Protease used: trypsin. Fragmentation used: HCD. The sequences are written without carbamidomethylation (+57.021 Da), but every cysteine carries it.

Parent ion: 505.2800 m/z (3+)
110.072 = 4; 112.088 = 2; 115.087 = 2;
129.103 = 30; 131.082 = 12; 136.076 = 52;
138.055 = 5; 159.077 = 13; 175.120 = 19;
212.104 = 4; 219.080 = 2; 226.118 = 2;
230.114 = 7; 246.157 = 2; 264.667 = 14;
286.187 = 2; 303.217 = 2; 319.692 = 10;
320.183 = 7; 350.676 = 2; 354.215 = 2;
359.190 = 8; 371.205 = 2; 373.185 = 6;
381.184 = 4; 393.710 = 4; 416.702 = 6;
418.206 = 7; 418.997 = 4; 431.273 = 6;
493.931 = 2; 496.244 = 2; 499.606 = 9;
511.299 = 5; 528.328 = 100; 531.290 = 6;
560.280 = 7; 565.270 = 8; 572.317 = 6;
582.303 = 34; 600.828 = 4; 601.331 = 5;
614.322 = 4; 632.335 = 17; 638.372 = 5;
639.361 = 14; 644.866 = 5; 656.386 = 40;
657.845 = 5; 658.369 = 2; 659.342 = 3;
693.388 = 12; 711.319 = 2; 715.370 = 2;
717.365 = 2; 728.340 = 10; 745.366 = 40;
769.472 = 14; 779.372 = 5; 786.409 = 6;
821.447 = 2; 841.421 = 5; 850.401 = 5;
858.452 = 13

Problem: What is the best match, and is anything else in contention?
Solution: KANGPNYIQPQKR (confidence 99%)

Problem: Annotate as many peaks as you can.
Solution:
| m/z | ion |
|---|---|
| 175.120 | y1 |
| 303.217 | y2 |
| 431.273 | y3 |
| 528.328 | y4 |
| 264.667 | y4 2+ |
| 656.386 | y5 |
| 769.472 | y6 |
| 572.317 | y9 2+ |
| 600.828 | y10 2+ |
| 657.845 | y11 2+ |
| 371.205 | b4 |
| 582.303 | b6 |
| 745.366 | b7 |
| 373.185 | b7 2+ |
| 858.452 | b8 |
| 511.299 | y4-NH3 |
| 639.361 | y5-NH3 |
| 320.183 | y5-NH3 2+ |
| 226.118 | b5-NH3 2+ |
| 565.270 | b6-NH3 |
| 728.340 | b7-NH3 |
| 841.421 | b8-NH3 |
| 286.187 | a3 |
| 499.606 | precursor-NH3 3+ |
| 212.104 | int. PN |
| 354.215 | int. PQK |
| 112.088 | Imm-R-NH3 |
| 136.076 | Imm-Y |
| 601.331 | y10 2+ M+1 |

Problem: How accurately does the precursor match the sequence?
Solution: Calculation gives m/z 505.2793, hence an error of +1.4 ppm.

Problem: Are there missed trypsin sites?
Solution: After K1 and K12; 2 in total.